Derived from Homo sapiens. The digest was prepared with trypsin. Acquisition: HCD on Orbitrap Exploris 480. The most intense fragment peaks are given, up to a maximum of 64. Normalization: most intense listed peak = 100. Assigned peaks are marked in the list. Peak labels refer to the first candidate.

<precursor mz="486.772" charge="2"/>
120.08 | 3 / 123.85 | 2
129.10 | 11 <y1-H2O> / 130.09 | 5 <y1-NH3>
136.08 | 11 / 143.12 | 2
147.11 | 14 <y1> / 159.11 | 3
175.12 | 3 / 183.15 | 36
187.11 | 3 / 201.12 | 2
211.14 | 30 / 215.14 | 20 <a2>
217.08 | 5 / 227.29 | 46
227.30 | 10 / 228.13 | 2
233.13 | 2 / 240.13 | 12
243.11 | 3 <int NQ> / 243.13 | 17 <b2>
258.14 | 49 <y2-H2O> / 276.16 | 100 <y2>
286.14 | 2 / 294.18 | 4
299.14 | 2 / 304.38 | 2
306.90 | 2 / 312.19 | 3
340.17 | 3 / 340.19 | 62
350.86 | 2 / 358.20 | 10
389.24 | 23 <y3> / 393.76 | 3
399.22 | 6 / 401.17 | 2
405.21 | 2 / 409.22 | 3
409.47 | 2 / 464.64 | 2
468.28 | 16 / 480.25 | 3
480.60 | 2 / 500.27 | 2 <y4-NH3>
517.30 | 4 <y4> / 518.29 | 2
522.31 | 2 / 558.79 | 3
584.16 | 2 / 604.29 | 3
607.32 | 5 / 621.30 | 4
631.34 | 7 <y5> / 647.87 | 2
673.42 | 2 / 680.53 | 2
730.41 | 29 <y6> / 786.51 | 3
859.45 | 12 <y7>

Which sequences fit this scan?
LEVNQLEK [firm]

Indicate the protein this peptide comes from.
Lumican (LUM, P51884), residues 281 to 288.

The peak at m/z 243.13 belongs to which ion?
m/z 243.13 is identified as b2, representing the first 2 residues (LE), charge 1+.

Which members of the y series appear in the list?
y1, y2, y3, y4, y5, y6 and y7.